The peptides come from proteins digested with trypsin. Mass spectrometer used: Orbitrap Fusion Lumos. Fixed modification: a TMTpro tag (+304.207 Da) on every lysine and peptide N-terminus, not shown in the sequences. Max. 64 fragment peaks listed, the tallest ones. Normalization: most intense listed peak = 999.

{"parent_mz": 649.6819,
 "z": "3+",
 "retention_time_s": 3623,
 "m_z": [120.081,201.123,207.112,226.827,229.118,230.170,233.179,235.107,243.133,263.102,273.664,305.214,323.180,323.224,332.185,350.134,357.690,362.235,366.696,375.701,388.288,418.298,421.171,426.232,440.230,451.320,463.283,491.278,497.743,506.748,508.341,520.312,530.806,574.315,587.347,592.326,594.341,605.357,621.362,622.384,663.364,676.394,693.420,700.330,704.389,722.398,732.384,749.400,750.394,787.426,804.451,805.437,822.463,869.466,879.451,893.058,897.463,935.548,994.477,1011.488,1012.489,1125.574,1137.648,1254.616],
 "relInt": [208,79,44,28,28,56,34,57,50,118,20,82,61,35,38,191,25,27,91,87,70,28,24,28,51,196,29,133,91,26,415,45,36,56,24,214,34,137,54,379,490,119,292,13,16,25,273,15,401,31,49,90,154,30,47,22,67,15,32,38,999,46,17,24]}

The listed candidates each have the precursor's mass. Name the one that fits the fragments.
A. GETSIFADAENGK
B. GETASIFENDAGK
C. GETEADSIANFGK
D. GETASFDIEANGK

D, that is, GETASFDIEANGK. Matched b and y fragment ions: 8 for A, 7 for B, 6 for C and 15 for D.

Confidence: 99%
Ion assignments: 120.081 = imm F, 201.123 = internal DI-CO, 207.112 = internal SF-CO, 229.118 = internal DI, 235.107 = internal SF, 243.133 = internal IE, 263.102 = internal FD, 305.214 = tag ion, 350.134 = internal SFD, 362.235 = b1+, 421.171 = internal ASFD, 451.320 = y1+, 463.283 = a2+, 491.278 = b2+, 508.341 = y2+, 574.315 = b3-H2O+, 592.326 = b3+, 605.357 = y3-NH3+, 622.384 = y3+, 663.364 = b4+, 676.394 = y4-NH3+, 693.420 = y4+, 722.398 = a5+, 732.384 = b5-H2O+, 750.394 = b5+, 804.451 = y5-H2O+, 805.437 = y5-NH3+, 822.463 = y5+, 869.466 = a6+, 879.451 = b6-H2O+, 897.463 = b6+, 935.548 = y6+, 994.477 = b7-H2O+, 1012.489 = b7+, 1125.574 = b8+, 1254.616 = b9+